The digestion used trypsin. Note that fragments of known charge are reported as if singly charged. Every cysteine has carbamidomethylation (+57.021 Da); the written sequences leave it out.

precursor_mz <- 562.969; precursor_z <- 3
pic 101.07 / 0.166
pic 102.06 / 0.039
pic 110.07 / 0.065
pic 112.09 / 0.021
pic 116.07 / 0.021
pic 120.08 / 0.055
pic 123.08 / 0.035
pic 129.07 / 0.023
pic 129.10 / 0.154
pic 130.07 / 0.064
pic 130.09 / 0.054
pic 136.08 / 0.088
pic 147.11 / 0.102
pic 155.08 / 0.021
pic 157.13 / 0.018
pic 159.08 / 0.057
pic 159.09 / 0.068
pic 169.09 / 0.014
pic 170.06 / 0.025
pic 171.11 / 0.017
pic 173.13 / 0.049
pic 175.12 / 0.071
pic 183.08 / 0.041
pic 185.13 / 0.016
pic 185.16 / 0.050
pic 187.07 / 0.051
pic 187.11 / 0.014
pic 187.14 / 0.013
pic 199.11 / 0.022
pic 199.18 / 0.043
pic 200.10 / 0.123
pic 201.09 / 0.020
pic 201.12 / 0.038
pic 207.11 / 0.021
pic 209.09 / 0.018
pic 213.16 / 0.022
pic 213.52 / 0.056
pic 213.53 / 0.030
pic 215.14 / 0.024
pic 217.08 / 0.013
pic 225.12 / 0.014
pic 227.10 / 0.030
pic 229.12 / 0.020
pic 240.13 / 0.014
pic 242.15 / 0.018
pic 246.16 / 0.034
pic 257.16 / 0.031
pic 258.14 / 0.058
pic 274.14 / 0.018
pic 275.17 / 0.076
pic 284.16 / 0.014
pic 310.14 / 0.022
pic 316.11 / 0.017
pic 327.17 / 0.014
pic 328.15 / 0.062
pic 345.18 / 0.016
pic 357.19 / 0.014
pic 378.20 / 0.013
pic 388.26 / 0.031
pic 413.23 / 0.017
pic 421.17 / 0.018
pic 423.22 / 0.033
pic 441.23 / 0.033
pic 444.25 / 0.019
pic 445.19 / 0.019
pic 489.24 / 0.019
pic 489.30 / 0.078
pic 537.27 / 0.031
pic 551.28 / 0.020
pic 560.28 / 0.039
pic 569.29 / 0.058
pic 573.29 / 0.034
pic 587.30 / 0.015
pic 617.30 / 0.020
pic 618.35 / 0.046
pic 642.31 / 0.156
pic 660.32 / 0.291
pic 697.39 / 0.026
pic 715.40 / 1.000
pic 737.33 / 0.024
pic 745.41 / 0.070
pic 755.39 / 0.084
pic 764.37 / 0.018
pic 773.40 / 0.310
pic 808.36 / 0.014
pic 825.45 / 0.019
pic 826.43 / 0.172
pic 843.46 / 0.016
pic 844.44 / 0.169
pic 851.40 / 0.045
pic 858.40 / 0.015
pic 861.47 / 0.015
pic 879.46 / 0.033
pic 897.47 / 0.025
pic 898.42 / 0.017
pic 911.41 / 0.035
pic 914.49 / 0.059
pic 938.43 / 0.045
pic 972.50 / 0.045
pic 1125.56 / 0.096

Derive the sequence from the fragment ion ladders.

A neutral mass of 1685.885 Da follows from the precursor at m/z 562.969 with charge 3+.

y ladder, read from the C-terminal end, beginning with water plus a proton (19.018):
y1 147.11: +128.09 = K
y2 275.17: +128.06 = Q
y3 388.26: +113.09 = L/I
y4 489.30: +101.04 = T
y5 618.35: +129.05 = E
y6 715.40: +97.05 = P
y7 843.46: +128.06 = Q
y8 914.49: +71.03 = A
Between the last y ion and the whole peptide (MH+): 772.40 = an open gap

b ions read from the N-terminal end; the starting point is a proton (1.007):
b? 345.18: +344.17 = an open gap
b? 444.25: +99.07 = V
b? 573.29: +129.04 = E
b? 660.32: +87.03 = S
b? 773.40: +113.08 = L/I
b? 844.44: +71.04 = A
b? 972.50: +128.06 = Q

Result: [gap 344.17]VESLAQPETLQK, incomplete where a mass is shown. Any L could be I.

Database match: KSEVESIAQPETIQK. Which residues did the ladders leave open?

Gap 344.17 -> KSE (344.170)
Peptide mass: 1685.884 Da (calculated).

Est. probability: 99%
What each peak is: 101.07 (imm(Q)); 102.06 (imm(E)); 129.10 (y1-H2O+); 130.09 (y1-NH3+); 147.11 (y1+); 157.13 (int(IA-CO)); 173.13 (int(SI-CO)); 185.13 (int(IA)); 187.14 (int(TI-CO)); 199.11 (b2-NH3+); 200.10 (int(AQ)); 201.12 (int(SI)); 209.09 (int(PE-H2O)); 215.14 (int(TI)); 217.08 (int(SE)); 227.10 (int(PE)); 229.12 (int(EV)); 242.15 (int(IQ)); 257.16 (y2-H2O+); 258.14 (y2-NH3+); 275.17 (y2+); 327.17 (b3-H2O+); 328.15 (b3-NH3+); 345.18 (b3+); 378.20 (b7-H2O++); 388.26 (y3+); 413.23 (y7-H2O++); 441.23 (int(PETI)); 444.25 (b4+); 445.19 (int(SEVE)); 489.30 (y4+); 569.29 (int(PETIQ)); 573.29 (b5+); 618.35 (y5+); 642.31 (b6-H2O+); 660.32 (b6+); 697.39 (y6-H2O+); 715.40 (y6+); 745.41 (a7+); 755.39 (b7-H2O+); 773.40 (b7+); 825.45 (y7-H2O+); 826.43 (b8-H2O+); 843.46 (y7+); 844.44 (b8+); 897.47 (y8-NH3+); 914.49 (y8+); 972.50 (b9+)